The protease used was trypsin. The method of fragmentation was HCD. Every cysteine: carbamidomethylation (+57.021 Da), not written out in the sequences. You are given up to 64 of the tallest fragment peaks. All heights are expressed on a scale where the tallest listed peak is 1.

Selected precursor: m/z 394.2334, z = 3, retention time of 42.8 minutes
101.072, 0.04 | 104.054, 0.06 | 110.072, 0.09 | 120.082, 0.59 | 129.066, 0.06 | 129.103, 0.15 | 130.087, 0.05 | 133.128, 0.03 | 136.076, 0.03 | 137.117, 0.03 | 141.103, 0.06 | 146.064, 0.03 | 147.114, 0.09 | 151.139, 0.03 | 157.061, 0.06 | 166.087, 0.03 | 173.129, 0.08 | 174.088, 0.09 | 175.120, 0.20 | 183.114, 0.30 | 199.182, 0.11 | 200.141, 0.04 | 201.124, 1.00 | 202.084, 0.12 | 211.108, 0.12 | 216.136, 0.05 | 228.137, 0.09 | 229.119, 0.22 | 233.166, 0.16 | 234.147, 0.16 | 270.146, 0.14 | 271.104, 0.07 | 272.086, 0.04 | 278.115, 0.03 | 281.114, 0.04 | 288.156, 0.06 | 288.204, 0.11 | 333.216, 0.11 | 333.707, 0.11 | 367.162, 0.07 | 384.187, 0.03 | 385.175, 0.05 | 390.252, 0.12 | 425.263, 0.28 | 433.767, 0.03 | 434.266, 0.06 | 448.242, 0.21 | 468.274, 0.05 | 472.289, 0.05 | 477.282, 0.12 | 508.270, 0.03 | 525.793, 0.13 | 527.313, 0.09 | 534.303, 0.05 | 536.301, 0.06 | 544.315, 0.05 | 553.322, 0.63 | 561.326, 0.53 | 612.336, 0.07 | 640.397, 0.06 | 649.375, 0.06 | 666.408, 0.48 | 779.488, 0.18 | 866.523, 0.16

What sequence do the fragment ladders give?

Precursor: m/z 394.2334; charge: 3+; neutral mass: 1179.678 Da.

Start at 19.018 (water plus a proton) and follow the y series from the C-terminus:
y1 175.120: +156.102 = R
y2 288.204: +113.084 = L/I
y3 425.263: +137.059 = H
y4 553.322: +128.059 = Q
y5 666.408: +113.086 = L/I
y6 779.488: +113.080 = L/I
y7 866.523: +87.035 = S
Beyond the last y ion, up to the whole peptide (MH+): 314.16 = a gap (could be K + W, in either order)

From these steps alone: [314.16]SLLQHLR. Each L may be isoleucine.

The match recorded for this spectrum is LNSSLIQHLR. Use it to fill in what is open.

- LNS: calculated 314.159, observed 314.16
Calculated mass 1179.672 Da; observed 1179.678 Da.

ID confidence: confident
Annotation: 101.07: Q immonium; 110.07: H immonium; 175.12: y1; 200.14: a2; 211.11: b2-NH3; 228.14: b2; 270.15: internal SSL-H2O; 288.16: internal SSL; 288.20: y2; 333.71: y5^2+; 384.19: b4-H2O; 385.18: b4-NH3; 390.25: y6^2+; 425.26: y3; 433.77: y7^2+; 468.27: y8-H2O^2+; 477.28: y8^2+; 525.79: y9-NH3^2+; 534.30: y9^2+; 536.30: y4-NH3; 553.32: y4; 649.38: y5-NH3; 666.41: y5; 779.49: y6; 866.52: y7